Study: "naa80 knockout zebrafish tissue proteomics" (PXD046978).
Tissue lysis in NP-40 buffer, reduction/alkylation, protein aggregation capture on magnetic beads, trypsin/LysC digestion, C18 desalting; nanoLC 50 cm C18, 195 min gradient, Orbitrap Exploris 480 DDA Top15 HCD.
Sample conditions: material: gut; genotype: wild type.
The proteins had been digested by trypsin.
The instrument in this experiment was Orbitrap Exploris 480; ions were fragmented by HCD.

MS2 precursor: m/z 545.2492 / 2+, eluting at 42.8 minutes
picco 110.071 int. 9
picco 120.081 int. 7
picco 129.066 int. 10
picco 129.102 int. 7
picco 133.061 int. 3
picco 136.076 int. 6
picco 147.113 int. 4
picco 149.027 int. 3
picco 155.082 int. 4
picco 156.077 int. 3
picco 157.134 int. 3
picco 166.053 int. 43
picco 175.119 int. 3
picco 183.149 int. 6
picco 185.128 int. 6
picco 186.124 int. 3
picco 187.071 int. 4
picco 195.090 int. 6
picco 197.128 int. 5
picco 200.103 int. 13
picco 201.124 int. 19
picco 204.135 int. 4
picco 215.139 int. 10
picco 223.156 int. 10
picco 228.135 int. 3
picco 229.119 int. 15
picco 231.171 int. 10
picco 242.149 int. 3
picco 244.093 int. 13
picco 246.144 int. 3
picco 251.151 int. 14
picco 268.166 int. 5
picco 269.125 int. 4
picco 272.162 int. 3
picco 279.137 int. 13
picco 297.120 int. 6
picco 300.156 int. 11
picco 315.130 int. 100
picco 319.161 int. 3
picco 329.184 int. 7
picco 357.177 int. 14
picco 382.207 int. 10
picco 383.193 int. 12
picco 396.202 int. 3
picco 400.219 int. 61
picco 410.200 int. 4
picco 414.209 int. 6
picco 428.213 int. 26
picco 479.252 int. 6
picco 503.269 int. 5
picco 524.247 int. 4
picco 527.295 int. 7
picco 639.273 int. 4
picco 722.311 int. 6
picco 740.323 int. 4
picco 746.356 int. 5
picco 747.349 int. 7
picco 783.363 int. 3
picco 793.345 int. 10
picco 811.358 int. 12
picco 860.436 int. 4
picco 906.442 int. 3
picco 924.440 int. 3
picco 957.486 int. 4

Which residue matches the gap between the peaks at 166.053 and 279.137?
The observed gap, 113.084, agrees with the residue mass of leucine or isoleucine (L/I), 113.084.

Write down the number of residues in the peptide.
It contains 10 residues.

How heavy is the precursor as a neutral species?
Mass (neutral) 1088.484 Da, computed as (m/z − 1.00728) × 2.

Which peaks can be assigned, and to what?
{"imm. H": 110.071, "y1": 166.053, "b2": 195.090, "y2-CH4SO": 215.139, "y2": 279.137, "b5": 524.247, "b6": 639.273, "b7-H2O": 722.311, "b7": 740.323, "a8": 783.363, "b8-H2O": 793.345, "b8": 811.358, "b9": 924.440}

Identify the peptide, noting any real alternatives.
GHSELDTALM(+15.99)
Confidence: near certain, 99%

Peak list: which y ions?
y1 and y2.

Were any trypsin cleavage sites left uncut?
None.